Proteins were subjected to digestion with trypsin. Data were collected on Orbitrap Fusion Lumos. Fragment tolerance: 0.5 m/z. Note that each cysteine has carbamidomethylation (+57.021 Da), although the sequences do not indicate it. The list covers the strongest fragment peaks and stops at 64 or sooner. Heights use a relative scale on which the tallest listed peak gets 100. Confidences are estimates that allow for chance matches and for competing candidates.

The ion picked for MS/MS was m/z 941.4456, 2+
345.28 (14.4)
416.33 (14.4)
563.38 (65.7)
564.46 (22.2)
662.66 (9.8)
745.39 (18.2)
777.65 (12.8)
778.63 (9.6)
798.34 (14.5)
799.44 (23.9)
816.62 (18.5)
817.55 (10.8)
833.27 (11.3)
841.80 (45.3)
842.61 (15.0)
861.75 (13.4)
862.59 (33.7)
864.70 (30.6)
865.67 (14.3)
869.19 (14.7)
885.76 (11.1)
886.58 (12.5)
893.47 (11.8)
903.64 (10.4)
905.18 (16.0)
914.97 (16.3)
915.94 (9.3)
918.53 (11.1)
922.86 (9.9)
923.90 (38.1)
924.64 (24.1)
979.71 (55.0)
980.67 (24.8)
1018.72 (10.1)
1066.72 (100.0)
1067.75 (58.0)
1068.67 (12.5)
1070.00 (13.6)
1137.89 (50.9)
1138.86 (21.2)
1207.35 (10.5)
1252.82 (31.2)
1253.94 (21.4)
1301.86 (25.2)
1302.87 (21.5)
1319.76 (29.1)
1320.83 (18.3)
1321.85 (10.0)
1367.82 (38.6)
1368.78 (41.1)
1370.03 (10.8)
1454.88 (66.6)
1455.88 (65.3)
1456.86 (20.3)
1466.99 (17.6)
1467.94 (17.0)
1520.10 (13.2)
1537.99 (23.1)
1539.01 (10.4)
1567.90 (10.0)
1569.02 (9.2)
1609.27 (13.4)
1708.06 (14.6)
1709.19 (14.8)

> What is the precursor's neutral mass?
From (m/z − 1.00728) × 2 we get 1880.877 Da.

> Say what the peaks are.
416.33: y4, 563.38: y5, 564.46: y5 iso1, 662.66: y6, 745.39: b7, 777.65: y7, 816.62: b8, 817.55: b8 iso1, 841.80: y16++, 864.70: y8, 865.67: y8 iso1, 886.58: b9-NH3, 903.64: b9, 979.71: y9, 980.67: y9 iso1, 1018.72: b10, 1066.72: y10, 1067.75: y10 iso1, 1137.89: y11, 1138.86: y11 iso1, 1252.82: y12, 1253.94: y12 iso1, 1319.76: b13, 1320.83: b13 iso1, 1367.82: y13, 1368.78: y13 iso1, 1454.88: y14, 1455.88: y14 iso1, 1537.99: b15, 1539.01: b15 iso1, 1567.90: y15, 1569.02: y15 iso1, 1708.06: b17, 1709.19: b17 iso1

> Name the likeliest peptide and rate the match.
* SLNLSDDASDSDVFAAVR | confident, 99%

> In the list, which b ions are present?
b7, b8, b9, b10, b13, b15 and b17.